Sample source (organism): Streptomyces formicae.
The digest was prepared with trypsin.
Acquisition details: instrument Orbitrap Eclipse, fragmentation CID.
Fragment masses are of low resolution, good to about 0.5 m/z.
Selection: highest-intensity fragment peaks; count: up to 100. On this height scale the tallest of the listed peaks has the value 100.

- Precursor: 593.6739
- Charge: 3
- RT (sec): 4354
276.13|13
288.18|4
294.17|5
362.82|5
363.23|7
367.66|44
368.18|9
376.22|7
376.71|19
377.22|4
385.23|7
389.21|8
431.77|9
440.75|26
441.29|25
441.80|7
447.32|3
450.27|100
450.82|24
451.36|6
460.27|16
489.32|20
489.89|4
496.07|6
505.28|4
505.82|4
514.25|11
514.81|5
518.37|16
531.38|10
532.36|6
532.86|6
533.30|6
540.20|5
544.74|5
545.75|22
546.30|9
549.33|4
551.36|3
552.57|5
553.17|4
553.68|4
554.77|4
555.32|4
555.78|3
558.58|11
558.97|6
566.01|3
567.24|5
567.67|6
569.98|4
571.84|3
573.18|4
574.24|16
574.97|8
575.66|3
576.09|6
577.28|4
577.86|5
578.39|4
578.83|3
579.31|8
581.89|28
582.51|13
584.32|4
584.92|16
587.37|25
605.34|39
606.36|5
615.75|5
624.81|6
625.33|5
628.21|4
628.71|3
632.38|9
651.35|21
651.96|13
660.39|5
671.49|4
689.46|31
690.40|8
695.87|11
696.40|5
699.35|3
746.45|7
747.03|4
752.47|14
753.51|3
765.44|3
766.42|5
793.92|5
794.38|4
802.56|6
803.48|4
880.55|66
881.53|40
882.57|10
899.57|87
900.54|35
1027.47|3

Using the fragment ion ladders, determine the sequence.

The precursor ion (m/z 593.6739, charge 3+) has a neutral mass of 1778.000 Da.

We read the y series from the C-terminus, starting from water plus a proton (19.018):
y2 288.18: +269.16 = a gap, perhaps L/I + R
y3 389.21: +101.03 = T
y4 460.27: +71.06 = A
y5 531.38: +71.11 = A
y6 632.38: +101.00 = T
y7 689.46: +57.08 = G
y8 802.56: +113.10 = L/I
y9 899.57: +97.01 = P
What remains between the final y ion and the whole peptide (MH+)? 879.44 = a gap (residues unknown)

b series, N-terminal residue first, counted from a proton (1.007):
b1 376.22: +375.21 = A with the terminal +304.21
b2 447.32: +71.10 = A
b3 518.37: +71.05 = A
b4 605.34: +86.97 = S
b5 752.47: +147.13 = F
b6 880.55: +128.08 = Q

Reading, N- to C-terminus: (tmtpro)-AAASFQPLGTAAT[gap 269.16] (unresolved stretches are given as masses). L is written for L/I.

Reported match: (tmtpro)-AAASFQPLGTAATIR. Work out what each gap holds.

IR accounts for the 269.16 gap (calc. 269.185).
Calculated mass 1778.001 Da; observed 1778.000 Da.

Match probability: 99%
Fragment annotation: 450.27 y9++, 899.57 y9, 880.55 b6, 881.53 b6 M+1, 605.34 b4, 900.54 y9 M+1, 689.46 y7, 587.37 b4-H2O, 545.75 b8++, 489.32 b7++, 518.37 b3, 460.27 y4, 574.24 b9++, 752.47 b5, 514.25 y10++ or y5-NH3, 695.87 b12++, 531.38 y5, 632.38 y6, 690.40 y7 M+1, 389.21 y3, 376.22 b1, 802.56 y8, 606.36 b4 M+1, 288.18 y2, 447.32 b2, 753.51 b5 M+1